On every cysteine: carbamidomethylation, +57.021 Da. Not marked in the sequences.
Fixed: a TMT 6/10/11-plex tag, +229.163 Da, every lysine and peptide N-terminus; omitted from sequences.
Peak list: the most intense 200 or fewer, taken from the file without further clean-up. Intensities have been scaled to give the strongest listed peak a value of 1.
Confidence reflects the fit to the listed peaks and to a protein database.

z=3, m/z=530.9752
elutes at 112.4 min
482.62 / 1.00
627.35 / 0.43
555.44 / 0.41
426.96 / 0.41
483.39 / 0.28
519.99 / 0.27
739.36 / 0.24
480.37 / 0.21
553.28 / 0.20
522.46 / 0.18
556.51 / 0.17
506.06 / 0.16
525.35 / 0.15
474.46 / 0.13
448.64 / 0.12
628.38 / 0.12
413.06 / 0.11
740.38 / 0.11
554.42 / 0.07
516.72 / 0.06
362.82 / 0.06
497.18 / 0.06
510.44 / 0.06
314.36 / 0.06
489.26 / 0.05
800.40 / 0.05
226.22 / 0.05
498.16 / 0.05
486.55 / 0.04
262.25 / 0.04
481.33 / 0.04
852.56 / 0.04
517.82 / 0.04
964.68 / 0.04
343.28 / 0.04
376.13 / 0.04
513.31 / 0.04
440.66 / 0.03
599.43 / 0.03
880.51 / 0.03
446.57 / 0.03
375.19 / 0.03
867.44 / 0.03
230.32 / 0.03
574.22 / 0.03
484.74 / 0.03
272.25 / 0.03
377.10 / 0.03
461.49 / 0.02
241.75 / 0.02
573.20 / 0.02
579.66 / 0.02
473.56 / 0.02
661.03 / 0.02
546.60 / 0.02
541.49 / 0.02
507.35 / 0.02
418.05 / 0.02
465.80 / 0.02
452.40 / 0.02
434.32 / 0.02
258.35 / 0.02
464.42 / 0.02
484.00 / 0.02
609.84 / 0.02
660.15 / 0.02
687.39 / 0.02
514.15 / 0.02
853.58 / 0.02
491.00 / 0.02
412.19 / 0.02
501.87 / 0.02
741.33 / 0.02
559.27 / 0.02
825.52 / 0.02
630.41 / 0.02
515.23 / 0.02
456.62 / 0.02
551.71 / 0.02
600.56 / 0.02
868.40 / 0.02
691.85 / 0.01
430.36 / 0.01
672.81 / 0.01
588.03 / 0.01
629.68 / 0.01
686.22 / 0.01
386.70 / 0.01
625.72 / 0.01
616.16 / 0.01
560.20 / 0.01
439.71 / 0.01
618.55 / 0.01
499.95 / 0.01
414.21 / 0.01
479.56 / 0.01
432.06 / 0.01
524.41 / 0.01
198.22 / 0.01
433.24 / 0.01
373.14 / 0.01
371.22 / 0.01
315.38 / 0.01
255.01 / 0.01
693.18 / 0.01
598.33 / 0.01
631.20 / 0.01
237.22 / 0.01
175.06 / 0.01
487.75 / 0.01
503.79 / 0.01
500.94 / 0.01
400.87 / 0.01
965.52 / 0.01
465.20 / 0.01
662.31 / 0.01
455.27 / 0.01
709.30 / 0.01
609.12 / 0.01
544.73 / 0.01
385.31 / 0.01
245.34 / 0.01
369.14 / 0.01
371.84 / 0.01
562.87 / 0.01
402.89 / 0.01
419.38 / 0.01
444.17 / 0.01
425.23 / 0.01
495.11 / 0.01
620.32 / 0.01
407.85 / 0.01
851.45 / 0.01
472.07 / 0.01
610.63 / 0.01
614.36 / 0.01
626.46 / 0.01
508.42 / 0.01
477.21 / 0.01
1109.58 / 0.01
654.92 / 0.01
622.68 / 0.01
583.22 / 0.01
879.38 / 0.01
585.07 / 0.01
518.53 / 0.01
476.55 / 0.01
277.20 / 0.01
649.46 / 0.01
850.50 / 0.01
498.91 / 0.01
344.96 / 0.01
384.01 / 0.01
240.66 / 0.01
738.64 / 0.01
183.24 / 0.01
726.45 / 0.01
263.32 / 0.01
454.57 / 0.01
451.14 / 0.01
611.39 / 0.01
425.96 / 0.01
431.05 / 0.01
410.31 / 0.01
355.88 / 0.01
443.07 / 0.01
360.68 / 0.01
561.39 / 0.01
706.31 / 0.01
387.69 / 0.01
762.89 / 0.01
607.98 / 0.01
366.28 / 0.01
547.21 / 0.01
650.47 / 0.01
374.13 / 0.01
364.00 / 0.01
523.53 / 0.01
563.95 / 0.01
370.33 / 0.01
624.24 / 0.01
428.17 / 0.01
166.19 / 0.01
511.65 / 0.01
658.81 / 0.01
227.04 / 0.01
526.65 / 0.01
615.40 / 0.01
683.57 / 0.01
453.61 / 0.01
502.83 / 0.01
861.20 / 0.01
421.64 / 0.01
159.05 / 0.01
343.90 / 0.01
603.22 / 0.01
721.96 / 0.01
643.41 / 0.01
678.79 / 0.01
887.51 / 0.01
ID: LHFPQWAPLPR (confident, 99%)
Monoisotopic mass: 1589.9034 Da; Bond coverage: 8 of 10; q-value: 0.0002; Source protein: ATP-dependent RNA helicase (PAPYR_9667, A0ABQ8UEX4); Precursor neutral mass: 1589.904 Da
Assigned peaks:
241.75 y4^2
272.25 y2
314.36 b3^2
343.28 b1
362.82 b4^2
426.96 b5^2
474.46 y8-NH3^2
480.37 b2
481.33 b2 isotope
482.62 y8^2
519.99 b6^2
525.35 prec-H2O^3
553.28 y5
554.42 y5 isotope
555.44 b7^2
599.43 a3
627.35 b3
628.38 b3 isotope
739.36 y6
740.38 y6 isotope
852.56 b5
853.58 b5 isotope
867.44 y7
868.40 y7 isotope

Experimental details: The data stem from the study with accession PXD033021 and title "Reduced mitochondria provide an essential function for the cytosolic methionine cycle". The sample originates from Paratrimastix pyriformis. Recorded for this sample: material: cells; tmt channels: differential centrifugation subcellular fractions (LOPIT). Cleaved with trypsin. Run on Orbitrap Fusion, fragmented with CID. The fragment scans are low resolution (about ±0.5 m/z).